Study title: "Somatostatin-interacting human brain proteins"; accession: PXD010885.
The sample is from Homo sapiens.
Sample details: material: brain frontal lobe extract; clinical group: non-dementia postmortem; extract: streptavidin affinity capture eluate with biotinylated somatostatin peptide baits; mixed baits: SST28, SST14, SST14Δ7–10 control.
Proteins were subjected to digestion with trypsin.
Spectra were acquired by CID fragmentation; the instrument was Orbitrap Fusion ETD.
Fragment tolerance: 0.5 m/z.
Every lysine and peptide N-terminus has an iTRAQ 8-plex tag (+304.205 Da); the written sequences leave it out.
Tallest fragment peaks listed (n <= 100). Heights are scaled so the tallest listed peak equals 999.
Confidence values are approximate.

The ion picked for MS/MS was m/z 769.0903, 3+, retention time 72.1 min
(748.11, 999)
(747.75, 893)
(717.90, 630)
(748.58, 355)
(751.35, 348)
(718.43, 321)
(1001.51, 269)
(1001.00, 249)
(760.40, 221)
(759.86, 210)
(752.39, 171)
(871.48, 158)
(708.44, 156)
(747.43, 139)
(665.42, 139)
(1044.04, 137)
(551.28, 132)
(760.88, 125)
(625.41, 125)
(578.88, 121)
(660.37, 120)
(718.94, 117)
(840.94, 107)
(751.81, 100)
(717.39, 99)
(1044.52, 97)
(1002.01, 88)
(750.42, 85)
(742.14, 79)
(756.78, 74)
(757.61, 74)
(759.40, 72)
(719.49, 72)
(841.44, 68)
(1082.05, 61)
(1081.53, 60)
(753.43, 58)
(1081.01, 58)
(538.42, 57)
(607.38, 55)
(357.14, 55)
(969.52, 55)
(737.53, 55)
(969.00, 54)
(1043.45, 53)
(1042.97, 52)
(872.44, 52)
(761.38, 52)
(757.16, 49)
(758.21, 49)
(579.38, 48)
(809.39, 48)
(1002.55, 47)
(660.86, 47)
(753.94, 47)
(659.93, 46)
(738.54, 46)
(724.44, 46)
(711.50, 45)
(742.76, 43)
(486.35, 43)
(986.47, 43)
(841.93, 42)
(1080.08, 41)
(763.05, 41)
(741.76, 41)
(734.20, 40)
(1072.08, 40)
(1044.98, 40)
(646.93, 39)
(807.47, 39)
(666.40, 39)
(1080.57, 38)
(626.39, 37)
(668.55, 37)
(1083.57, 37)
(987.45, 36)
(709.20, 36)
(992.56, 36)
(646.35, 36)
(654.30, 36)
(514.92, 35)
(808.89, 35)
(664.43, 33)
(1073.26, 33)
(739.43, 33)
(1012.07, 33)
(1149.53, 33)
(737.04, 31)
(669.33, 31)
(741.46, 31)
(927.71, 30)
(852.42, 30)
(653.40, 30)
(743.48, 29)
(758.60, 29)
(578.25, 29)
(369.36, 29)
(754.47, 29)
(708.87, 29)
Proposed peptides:
1. KAYGGAYDVM(ox)SSK [99%]
Calculated monoisotopic mass: 2304.2552 Da; Bond coverage: 6 of 12; Protein: Propionyl-CoA carboxylase beta chain, mitochondrial (PCCB, P05166); Order taken from the database: A2-A6, V9-M10, S12-K13
Fragment assignments:
y2	538.42
y3	625.41
y5	871.48
y6	986.47
y7	1149.53
b1	737.53
b6++	578.88
b7++	660.37
b8++	717.90
b10++	840.94
y3 isotope	626.39
y5 isotope	872.44